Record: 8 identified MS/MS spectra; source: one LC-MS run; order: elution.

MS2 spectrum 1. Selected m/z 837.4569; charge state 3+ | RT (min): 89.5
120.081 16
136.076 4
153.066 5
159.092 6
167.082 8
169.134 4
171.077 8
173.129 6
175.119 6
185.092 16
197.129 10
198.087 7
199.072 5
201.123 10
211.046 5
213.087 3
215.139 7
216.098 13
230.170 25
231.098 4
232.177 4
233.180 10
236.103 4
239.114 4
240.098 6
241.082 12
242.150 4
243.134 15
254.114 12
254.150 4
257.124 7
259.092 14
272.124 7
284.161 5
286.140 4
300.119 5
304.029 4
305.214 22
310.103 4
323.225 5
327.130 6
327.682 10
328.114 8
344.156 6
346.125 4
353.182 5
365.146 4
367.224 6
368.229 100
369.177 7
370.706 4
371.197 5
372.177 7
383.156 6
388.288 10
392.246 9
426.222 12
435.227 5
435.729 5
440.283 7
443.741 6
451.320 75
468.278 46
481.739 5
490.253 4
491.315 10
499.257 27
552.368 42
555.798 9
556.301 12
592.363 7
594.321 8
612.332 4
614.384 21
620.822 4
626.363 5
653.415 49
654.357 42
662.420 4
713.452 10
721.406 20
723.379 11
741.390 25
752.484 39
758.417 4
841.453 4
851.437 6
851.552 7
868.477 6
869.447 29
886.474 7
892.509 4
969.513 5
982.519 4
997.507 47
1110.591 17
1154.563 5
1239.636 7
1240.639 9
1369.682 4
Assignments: 451.320 y1, 552.368 y2, 653.415 y3, 752.484 y4, 851.552 y5, 468.278 b1, 654.357 b2, 741.390 b3, 869.447 b4, 997.507 b5, 1110.591 b6, 1239.636 b7, 368.229 y4-NH3²⁺, 723.379 b3-H2O, 851.437 b4-H2O, 440.283 a1, 626.363 a2, 841.453 a4, 969.513 a5, 173.129 internal-TV-CO, 198.087 internal-SQ-H2O, 201.123 internal-TV, 215.139 internal-IE-CO, 216.098 internal-SQ, 231.098 internal-EE-CO, 241.082 internal-EE-H2O, 242.150 internal-QI, 243.134 internal-IE, 257.124 internal-QQ, 259.092 internal-EE, 328.114 internal-EES-H2O, 344.156 internal-SQQ, 346.125 internal-EES, 372.177 internal-IEE, 136.076 imm. Y, 159.092 imm. W, 305.214 tag ion, 1240.639 b7 M+1
Likeliest peptide: [+304.2071]-YWSQQIEESTTVVTTK[+304.2071] picked at isotope +2, almost certain
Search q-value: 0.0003 | Protein: Keratin, type I cytoskeletal 18 (Krt18, Q5BJY9) | Protein positions: 263-278 | Order not shown by the fragments: E8-T11

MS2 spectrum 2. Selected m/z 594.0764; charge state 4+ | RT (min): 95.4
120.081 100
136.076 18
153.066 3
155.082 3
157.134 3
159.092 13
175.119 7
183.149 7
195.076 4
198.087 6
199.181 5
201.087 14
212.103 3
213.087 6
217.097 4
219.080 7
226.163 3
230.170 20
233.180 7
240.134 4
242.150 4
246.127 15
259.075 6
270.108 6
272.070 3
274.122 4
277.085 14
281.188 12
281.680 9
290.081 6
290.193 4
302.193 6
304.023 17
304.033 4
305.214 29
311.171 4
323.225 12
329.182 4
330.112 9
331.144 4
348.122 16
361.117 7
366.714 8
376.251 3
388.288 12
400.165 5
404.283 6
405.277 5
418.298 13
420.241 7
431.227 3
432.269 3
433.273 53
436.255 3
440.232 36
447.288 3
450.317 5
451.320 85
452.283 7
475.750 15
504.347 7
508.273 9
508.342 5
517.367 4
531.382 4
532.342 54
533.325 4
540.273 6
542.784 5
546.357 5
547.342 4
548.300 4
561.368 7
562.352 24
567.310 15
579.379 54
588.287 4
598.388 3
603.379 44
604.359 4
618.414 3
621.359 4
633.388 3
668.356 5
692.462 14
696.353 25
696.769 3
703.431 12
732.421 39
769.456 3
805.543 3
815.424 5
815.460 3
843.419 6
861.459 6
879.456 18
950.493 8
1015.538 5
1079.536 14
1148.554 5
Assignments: 451.320 y1, 226.163 y1²⁺, 579.379 y2, 290.193 y2²⁺, 692.462 y3, 805.543 y4, 433.273 b1, 532.342 b2, 603.379 b3, 732.421 b4, 879.456 b5, 950.493 b6, 1079.536 b7, 561.368 y2-H2O, 562.352 y2-NH3, 281.680 y2-NH3²⁺, 815.460 b5-CH4SO, 1015.538 b7-CH4SO, 405.277 a1, 504.347 a2, 329.182 internal-IGSA, 330.112 internal-AEM[+15.9949]-H2O, 331.144 internal-C[+57.0215]IG, 348.122 internal-AEM[+15.9949], 361.117 internal-AEC[+57.0215], 305.214 tag ion
Likeliest peptide: [+304.2071]-QVAEM[+15.9949]AEC[+57.0215]IGSALIQK[+304.2071] picked at isotope +1, almost certain
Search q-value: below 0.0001 | Protein: Long-chain-fatty-acid--CoA ligase 1 (Acsl1, P18163) | Protein positions: 126-141 | Order not shown by the fragments: C8-A12

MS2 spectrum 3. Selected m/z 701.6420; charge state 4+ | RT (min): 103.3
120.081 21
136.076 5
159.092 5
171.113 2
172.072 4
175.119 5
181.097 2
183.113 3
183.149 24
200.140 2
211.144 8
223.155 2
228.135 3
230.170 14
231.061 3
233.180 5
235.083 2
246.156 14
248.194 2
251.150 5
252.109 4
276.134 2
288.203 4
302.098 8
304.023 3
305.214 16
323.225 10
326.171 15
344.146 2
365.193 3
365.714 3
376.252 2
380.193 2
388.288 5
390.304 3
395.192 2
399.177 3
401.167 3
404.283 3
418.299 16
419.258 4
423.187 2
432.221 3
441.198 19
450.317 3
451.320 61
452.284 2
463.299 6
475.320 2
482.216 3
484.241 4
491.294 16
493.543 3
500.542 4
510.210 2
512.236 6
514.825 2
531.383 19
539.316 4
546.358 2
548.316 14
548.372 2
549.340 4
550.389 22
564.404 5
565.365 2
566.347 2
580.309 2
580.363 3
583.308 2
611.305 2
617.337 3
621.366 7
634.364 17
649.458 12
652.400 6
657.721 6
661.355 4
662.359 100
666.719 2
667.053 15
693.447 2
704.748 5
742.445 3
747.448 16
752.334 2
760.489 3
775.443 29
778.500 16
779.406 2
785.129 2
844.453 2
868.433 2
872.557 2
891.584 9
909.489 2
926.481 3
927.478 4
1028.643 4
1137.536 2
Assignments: 451.320 y1, 550.389 y2, 649.458 y3, 778.500 y4, 891.584 y5, 1028.643 y6, 514.825 y6²⁺, 909.489 y13²⁺, 491.294 b1, 548.316 b2, 662.359 b3, 775.443 b4, 760.489 y4-H2O, 463.299 a1, 634.364 a3, 747.448 a4, 171.113 internal-AV, 172.072 internal-GN, 183.149 internal-IP-CO, 200.140 internal-NI-CO, 211.144 internal-IP, 223.155 internal-HL-CO, 228.135 internal-NI, 231.061 internal-DD, 251.150 internal-HL, 252.109 internal-NH, 276.134 internal-QF, 302.098 internal-DDA, 326.171 internal-PLD, 344.146 internal-LDD, 365.193 internal-NHL, 380.193 internal-HLE, 399.177 internal-FNH, 401.167 internal-DDAV, 441.198 internal-PLDD, 512.236 internal-PLDDA, 611.305 internal-PLDDAV, 120.081 imm. F, 159.092 imm. W, 305.214 tag ion
Likeliest peptide: [+304.2071]-WGNIPLDDAVQFNHLEVVK[+304.2071] picked at isotope +1, almost certain
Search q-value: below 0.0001 | Order not shown by the fragments: P5-L6, D7-N13

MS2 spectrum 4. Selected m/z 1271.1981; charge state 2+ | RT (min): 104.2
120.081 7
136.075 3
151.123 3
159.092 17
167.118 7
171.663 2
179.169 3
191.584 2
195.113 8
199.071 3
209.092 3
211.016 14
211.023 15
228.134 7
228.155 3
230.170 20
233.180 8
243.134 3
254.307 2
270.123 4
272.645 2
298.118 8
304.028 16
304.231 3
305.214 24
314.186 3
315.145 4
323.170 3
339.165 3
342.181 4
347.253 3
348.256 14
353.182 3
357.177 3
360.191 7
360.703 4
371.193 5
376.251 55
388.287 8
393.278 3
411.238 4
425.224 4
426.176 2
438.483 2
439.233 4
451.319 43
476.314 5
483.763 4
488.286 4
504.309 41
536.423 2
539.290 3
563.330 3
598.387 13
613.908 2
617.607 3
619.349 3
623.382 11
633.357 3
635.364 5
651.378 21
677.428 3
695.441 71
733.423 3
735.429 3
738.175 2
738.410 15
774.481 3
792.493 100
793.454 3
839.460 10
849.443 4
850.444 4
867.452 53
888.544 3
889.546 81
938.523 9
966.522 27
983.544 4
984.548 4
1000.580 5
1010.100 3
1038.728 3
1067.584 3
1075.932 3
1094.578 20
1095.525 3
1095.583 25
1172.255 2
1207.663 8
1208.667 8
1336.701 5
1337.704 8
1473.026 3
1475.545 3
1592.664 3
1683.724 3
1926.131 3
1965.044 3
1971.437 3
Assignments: 451.319 y1, 598.387 y2, 695.441 y3, 792.493 y4, 889.546 y5, 376.251 b1, 504.309 b2, 651.378 b3, 738.410 b4, 867.452 b5, 966.522 b6, 1094.578 b7, 1207.663 b8, 1336.701 b9, 677.428 y3-H2O, 774.481 y4-H2O, 1000.580 y6-NH3, 849.443 b5-H2O, 348.256 a1, 476.314 a2, 623.382 a3, 839.460 a5, 938.523 a6, 167.118 internal-PP-CO, 195.113 internal-PP, 228.134 internal-VQ, 243.134 internal-LE, 315.145 internal-WQ, 323.170 internal-QPP, 339.165 internal-EVQ-H2O, 342.181 internal-PPF, 353.182 internal-QLE-H2O, 357.177 internal-EVQ, 371.193 internal-QLE, 439.233 internal-PPPF, 120.081 imm. F, 159.092 imm. W, 305.214 tag ion, 850.444 b5-H2O M+1, 1095.583 b7 M+1, 1208.667 b8 M+1, 1337.704 b9 M+1
Likeliest peptide: [+304.2071]-AQFSEVQLEWQPPPFK[+304.2071] picked at isotope +2, almost certain
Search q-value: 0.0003 | Protein: Thiol S-methyltransferase TMT1B (Tmt1b, Q562C4) | Protein positions: 215-230 | Order not shown by the fragments: W10-Q11

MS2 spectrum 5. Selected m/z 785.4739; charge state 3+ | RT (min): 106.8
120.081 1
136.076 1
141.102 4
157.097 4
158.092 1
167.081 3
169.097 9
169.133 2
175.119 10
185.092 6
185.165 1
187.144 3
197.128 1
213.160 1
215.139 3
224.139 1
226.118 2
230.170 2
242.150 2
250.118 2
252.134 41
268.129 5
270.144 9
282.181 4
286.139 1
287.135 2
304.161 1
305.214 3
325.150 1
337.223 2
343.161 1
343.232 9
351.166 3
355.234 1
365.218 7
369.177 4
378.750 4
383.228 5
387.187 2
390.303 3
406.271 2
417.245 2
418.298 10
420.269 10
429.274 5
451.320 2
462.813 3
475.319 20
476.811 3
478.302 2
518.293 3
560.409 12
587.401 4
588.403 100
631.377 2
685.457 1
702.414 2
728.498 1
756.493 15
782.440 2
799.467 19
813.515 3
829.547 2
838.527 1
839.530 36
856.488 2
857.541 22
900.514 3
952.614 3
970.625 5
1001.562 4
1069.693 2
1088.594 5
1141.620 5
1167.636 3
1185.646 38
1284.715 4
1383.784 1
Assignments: 175.119 y1, 304.161 y2, 417.245 y3, 518.293 y4, 631.377 y5, 702.414 y6, 799.467 y7, 900.514 y8, 1001.562 y9, 1088.594 y10, 1185.646 y11, 1284.715 y12, 1383.784 y13, 418.298 b1, 475.319 b2, 588.403 b3, 685.457 b4, 756.493 b5, 857.541 b6, 970.625 b7, 1069.693 b8, 158.092 y1-NH3, 287.135 y2-NH3, 782.440 y7-NH3, 1167.636 y11-H2O, 839.530 b6-H2O, 952.614 b7-H2O, 390.303 a1, 560.409 a3, 728.498 a5, 829.547 a6, 141.102 internal-PA-CO, 157.097 internal-PS-CO, 167.081 internal-PS-H2O, 169.097 internal-PA, 169.133 internal-VP-CO, 185.092 internal-PS, 185.165 internal-IV-CO, 187.144 internal-TI-CO, 197.128 internal-VP, 213.160 internal-IV, 215.139 internal-TI, 252.134 internal-PAT-H2O, 268.129 internal-PST-H2O, 270.144 internal-PAT, 282.181 internal-LPA, 286.139 internal-PST, 383.228 internal-LPAT, 387.187 internal-PSTT, 305.214 tag ion
Likeliest peptide: [+304.2071]-LGLPATIVVPSTTPALTIER picked at isotope +1, almost certain
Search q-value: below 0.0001 | Protein: L-serine dehydratase/L-threonine deaminase (Sds, P09367) | Protein positions: 115-134 | Order not shown by the fragments: none

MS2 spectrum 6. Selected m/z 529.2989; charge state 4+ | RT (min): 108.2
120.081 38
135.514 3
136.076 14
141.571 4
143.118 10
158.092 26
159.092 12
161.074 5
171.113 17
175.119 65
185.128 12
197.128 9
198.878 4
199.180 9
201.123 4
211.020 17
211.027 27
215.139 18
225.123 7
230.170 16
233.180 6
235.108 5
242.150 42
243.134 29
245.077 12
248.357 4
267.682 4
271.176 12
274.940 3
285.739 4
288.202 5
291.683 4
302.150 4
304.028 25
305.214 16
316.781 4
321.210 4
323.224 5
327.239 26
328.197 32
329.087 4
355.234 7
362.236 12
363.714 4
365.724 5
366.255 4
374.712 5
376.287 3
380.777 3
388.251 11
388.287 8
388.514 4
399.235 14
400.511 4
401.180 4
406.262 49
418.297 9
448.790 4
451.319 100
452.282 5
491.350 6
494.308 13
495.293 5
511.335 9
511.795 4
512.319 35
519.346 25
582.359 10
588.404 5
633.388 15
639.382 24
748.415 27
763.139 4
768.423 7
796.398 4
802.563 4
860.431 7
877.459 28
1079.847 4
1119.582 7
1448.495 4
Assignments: 451.319 y1, 582.359 y2, 291.683 y2²⁺, 639.382 y3, 768.423 y4, 406.262 b1, 519.346 b2, 633.388 b3, 748.415 b4, 877.459 b5, 1119.582 b7, 860.431 b5-NH3, 491.350 a2, 305.214 tag ion
Likeliest peptide: [+304.2071]-TLNDELEIIEGMK[+304.2071] picked at isotope +1, almost certain
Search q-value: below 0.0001 | Protein: 60 kDa heat shock protein, mitochondrial (Hspd1, P63039) | Protein positions: 206-218 | Order not shown by the fragments: L6-E7

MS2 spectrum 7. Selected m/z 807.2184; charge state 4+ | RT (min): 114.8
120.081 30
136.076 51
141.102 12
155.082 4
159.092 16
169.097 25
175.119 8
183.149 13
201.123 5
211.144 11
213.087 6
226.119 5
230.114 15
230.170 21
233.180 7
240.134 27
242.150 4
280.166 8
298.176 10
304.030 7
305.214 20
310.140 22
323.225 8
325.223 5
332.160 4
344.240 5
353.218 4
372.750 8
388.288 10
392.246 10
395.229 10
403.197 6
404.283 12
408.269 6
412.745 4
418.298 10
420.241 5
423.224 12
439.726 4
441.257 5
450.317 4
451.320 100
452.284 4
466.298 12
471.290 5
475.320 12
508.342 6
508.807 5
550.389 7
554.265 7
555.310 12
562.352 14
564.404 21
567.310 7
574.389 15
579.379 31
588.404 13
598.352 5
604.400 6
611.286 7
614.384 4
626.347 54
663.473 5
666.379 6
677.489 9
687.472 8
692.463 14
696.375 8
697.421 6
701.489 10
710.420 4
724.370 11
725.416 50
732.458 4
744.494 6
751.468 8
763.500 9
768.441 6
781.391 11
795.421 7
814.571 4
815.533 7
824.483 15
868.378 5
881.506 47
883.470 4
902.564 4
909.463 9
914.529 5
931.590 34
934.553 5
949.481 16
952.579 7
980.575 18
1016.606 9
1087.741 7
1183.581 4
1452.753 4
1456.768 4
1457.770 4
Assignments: 451.320 y1, 579.379 y2, 692.463 y3, 763.500 y4, 931.590 y6, 466.298 y6²⁺, 392.246 b1, 555.310 b2, 626.347 b3, 725.416 b4, 824.483 b5, 881.506 b6, 980.575 b7, 562.352 y2-NH3, 598.352 a3, 697.421 a4, 952.579 a7, 226.119 internal-GPA, 240.134 internal-PAA, 310.140 internal-PPD, 332.160 internal-PAY, 353.218 internal-VGVP, 403.197 internal-PAYA, 423.224 internal-PPDI, 136.076 imm. Y, 305.214 tag ion
Likeliest peptide: [+304.2071]-SYAVVGVPPDIM[+15.9949]GIGPAYAIPAALQK[+304.2071] picked at isotope +3, highly likely
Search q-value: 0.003 | Order not shown by the fragments: P8-I20, P21-A22

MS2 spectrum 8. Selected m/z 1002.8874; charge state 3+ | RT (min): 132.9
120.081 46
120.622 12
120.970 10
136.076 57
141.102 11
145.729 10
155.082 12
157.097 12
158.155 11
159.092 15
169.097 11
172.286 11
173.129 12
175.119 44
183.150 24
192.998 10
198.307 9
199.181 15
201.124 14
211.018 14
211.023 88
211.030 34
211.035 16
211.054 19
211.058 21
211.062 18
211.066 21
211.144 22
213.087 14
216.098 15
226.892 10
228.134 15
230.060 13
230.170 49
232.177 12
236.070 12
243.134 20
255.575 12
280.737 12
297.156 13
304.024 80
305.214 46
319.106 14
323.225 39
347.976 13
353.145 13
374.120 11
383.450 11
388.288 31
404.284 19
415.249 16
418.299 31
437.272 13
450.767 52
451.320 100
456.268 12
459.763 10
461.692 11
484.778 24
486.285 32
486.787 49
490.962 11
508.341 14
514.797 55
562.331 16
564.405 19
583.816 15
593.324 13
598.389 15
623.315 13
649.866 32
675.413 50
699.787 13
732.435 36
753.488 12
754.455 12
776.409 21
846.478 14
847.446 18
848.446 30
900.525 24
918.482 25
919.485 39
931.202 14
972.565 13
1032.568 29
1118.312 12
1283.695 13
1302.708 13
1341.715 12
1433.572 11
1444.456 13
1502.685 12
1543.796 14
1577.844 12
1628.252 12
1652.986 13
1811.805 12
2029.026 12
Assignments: 175.119 y1, 776.409 y7, 847.446 y8, 918.482 y9, 1302.708 y13, 562.331 b2, 675.413 b3, 732.435 b4, 900.525 b6, 159.092 imm. W, 305.214 tag ion, 848.446 y8 M+1, 919.485 y9 M+1
Likeliest peptide: [+304.2071]-WALGPAAGSSLLLC[+57.0215]SALLAAGC[+57.0215]TLGLR picked at isotope +3, highly likely
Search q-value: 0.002 | Order not shown by the fragments: W1-A2, P5-A6, A7-C14, S15-L18, G21-L26

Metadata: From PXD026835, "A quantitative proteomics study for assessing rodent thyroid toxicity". Material from Rattus norvegicus was analysed. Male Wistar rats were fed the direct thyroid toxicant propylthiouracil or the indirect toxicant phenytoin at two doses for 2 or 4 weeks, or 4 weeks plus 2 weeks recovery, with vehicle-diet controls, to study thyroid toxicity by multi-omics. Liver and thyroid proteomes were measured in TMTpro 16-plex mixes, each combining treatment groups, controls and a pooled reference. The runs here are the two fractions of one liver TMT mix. Sample details: strain: Wistar (RjHan:WI), male; material: liver; fraction: 1. Protein digestion was performed with trypsin. The fragmentation method was HCD, and the measurements were made on Q Exactive HF.